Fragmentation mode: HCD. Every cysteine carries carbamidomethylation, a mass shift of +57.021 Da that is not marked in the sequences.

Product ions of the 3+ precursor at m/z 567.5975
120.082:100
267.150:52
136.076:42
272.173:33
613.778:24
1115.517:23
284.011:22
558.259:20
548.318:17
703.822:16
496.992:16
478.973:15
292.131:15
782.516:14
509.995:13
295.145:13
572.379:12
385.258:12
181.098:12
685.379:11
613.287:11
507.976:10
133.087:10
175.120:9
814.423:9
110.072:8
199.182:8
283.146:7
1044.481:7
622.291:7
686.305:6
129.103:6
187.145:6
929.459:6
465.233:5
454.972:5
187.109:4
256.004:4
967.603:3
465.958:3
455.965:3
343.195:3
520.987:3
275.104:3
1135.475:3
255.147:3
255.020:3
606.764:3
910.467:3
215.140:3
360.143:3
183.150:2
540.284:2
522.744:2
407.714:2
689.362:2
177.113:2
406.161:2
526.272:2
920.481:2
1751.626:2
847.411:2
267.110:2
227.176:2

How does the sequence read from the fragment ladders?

The precursor is at m/z 567.5975, its charge is 3+, and its neutral mass is 1699.771 Da.

y series, C-terminal residue first, counted from water plus a proton (19.018):
y1 175.120: +156.102 = R
y2 272.173: +97.053 = P
y3 385.258: +113.085 = L/I
y4 548.318: +163.060 = Y
y5 685.379: +137.061 = H
y6 814.423: +129.044 = E
y7 929.459: +115.036 = D
y8 1044.481: +115.022 = D
y9 1115.517: +71.036 = A
Step from the last y ion to MH+: 585.26 = residues left unassigned

Sequence with mass gaps: [585.26 Da]ADDEHYLPR. L stands for leucine or isoleucine, which have the same mass.

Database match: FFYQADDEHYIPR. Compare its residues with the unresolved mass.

- FFYQ: calculated 585.259, observed 585.26
The peptide's calculated mass is 1699.763 Da.

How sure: confident
Ions assigned: immonium H (110.072), immonium F (120.082), immonium Y (136.076), y1 (175.120), y2-NH3 (255.147), int. EH (267.110), a2 (267.150), y2 (272.173), int. YQ (292.131), b2 (295.145), y5^2 (343.195), y3 (385.258), y6^2 (407.714), y7^2 (465.233), y8^2 (522.744), y4 (548.318), y9^2 (558.259), y10-H2O^2 (613.287), y10-NH3^2 (613.778), y10^2 (622.291), y5 (685.379), y11^2 (703.822), y6 (814.423), y7 (929.459), y8 (1044.481), y9 (1115.517)